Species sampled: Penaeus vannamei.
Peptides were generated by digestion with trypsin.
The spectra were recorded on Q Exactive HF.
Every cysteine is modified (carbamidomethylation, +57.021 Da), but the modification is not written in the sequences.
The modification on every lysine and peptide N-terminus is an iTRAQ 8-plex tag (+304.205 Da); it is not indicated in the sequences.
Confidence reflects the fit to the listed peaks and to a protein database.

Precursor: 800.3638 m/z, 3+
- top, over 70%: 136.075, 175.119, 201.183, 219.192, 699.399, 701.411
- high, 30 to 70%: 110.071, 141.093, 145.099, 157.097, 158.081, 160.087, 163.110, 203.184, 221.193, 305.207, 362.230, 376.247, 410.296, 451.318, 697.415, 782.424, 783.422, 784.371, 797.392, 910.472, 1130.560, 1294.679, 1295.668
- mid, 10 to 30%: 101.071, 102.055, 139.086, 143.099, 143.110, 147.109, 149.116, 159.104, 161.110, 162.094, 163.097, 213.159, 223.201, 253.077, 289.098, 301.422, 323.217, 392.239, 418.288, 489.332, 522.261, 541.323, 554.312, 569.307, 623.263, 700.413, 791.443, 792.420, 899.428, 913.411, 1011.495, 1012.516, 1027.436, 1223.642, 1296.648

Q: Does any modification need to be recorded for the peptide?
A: No, none.

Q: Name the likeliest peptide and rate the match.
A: GCFDENNQGYINEEHLR
Estimated confidence: 99%
Competing matches: nothing close

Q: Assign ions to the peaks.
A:
m/z 101.07: imm Q
m/z 102.06: imm E
m/z 110.07: imm H
m/z 136.08: imm Y
m/z 175.12: y1+
m/z 362.23: b1+
m/z 522.26: b2+
m/z 554.31: y4+
m/z 784.37: b4+
m/z 797.39: y6+
m/z 910.47: y7+
m/z 913.41: b5+
m/z 1027.44: b6+
m/z 1130.56: y9+

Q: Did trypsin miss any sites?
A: None present.